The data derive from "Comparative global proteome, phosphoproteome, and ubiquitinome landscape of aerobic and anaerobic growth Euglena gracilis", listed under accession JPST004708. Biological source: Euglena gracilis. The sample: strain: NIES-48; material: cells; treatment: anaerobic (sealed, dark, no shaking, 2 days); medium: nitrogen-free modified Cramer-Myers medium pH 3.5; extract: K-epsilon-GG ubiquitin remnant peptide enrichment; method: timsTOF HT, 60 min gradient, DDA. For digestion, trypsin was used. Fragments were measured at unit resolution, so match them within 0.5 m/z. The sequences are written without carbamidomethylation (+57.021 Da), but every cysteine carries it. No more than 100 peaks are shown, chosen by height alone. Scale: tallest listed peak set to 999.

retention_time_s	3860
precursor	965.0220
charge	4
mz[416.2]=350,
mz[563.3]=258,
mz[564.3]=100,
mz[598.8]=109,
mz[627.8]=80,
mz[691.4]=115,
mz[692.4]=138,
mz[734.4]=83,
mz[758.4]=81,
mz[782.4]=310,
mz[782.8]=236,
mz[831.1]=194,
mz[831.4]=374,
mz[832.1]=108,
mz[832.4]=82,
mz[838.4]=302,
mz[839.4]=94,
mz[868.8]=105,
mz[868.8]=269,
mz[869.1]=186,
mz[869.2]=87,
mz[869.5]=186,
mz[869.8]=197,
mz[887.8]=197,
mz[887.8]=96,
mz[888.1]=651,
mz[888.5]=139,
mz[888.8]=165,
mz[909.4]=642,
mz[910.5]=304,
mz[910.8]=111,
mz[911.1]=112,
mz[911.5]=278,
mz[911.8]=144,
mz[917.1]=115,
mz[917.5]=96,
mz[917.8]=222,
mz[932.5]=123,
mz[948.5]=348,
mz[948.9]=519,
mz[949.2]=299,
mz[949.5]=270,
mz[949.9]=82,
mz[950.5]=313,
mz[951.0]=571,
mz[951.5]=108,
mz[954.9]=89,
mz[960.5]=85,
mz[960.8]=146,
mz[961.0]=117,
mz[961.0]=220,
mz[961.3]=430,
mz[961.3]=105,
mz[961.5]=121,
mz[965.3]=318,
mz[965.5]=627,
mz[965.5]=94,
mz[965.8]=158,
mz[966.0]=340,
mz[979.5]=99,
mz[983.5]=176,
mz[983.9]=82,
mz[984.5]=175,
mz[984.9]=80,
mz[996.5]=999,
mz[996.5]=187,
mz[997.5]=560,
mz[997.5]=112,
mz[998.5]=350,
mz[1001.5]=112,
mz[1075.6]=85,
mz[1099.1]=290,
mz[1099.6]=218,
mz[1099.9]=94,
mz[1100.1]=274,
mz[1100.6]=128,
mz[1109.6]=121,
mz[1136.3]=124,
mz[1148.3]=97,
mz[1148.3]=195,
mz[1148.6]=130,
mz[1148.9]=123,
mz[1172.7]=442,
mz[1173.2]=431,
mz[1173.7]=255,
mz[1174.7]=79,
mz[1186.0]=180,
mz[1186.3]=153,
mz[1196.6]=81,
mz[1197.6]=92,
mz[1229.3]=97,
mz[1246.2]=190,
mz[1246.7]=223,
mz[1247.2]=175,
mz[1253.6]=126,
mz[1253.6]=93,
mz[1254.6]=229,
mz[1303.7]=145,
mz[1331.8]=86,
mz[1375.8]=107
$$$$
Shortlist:
1) YPIFTFRWLAVHALAIPTVFFLGSISAM[+15.9949]QFIQR (fairly high, 90%)
Modified residues: oxidation on M28
Formula: C188H278N44O42S
Theoretical neutral mass: 3856.0691 Da
Error: -2.6 ppm
Explained intensity: 30%
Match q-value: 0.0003
Source protein: Cytochrome b559 subunit beta (psbF, P05334)
Position in protein: 9-41
Observed mass: 3856.059 Da
Order not shown by the fragments: Y1-I16, P17-F20, I31-R33
Annotation: 996.5 y8, 888.1 b23+++, 909.4 y7, 951.0 b16++, 1172.7 b20++, 416.2 y3, 782.4 b20+++, 910.5 y7 iso1, 838.4 y6, 1099.1 b19++ or b29+++, 563.3 y4, 1246.2 b21++, 960.8 precursor-H2O++++, 1253.6 y11, 1109.6 y9, 691.4 y5, 564.3 y4 iso1, 979.5 y17++ or y8-NH3, 839.4 y6 iso1, 1196.6 y10, 627.8 y11++